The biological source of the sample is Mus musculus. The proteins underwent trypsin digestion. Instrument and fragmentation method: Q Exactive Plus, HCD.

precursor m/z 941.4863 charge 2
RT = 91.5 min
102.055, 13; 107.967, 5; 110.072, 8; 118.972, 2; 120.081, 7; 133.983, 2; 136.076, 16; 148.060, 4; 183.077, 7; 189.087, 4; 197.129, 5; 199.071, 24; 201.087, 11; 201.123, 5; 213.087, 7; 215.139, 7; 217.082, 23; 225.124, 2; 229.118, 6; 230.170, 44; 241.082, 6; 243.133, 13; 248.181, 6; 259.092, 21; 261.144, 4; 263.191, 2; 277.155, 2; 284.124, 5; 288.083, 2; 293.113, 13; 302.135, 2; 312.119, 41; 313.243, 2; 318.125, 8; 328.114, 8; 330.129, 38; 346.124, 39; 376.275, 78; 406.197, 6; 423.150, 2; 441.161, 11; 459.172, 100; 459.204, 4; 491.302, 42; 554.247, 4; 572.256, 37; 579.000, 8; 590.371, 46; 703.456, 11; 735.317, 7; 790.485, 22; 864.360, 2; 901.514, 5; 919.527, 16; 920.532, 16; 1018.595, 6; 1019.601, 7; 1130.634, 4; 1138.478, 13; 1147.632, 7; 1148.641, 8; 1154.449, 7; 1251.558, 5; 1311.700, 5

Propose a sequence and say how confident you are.
(+42.01)-ASEELYEVESIVDK(+229.16)
Estimated confidence: 0.90

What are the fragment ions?
102.055 (E immonium), 136.076 (Y immonium), 183.077 (b2-H2O), 189.087 (internal SE-CO), 199.071 (internal SE-H2O), 201.087 (b2), 201.123 (internal SI), 215.139 (internal EL-CO), 217.082 (internal SE), 225.124 (internal EL-H2O), 229.118 (internal EV), 230.170 (cleaved tag), 241.082 (internal EE-H2O), 243.133 (internal EL), 259.092 (internal EE), 277.155 (internal LY), 293.113 (internal YE), 302.135 (a3), 312.119 (b3-H2O), 328.114 (internal SEE-H2O), 330.129 (b3), 346.124 (internal SEE), 376.275 (y1), 406.197 (internal ELY), 441.161 (b4-H2O), 459.172 (b4), 491.302 (y2), 554.247 (b5-H2O), 572.256 (b5), 590.371 (y3), 703.456 (y4), 735.317 (b6), 790.485 (y5), 864.360 (b7), 901.514 (y6-H2O), 919.527 (y6), 920.532 (y6 M+1), 1018.595 (y7), 1019.601 (y7 M+1), 1147.632 (y8), 1148.641 (y8 M+1)

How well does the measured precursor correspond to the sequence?
From the calculated m/z, 941.4802, an error of +6.5 ppm follows.

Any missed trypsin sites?
Count: 0.

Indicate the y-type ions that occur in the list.
y1, y2, y3, y4, y5, y6, y7 and y8.

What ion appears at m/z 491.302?
Identity of m/z 491.302: y2 - the last 2 residues (DK), charge 1+.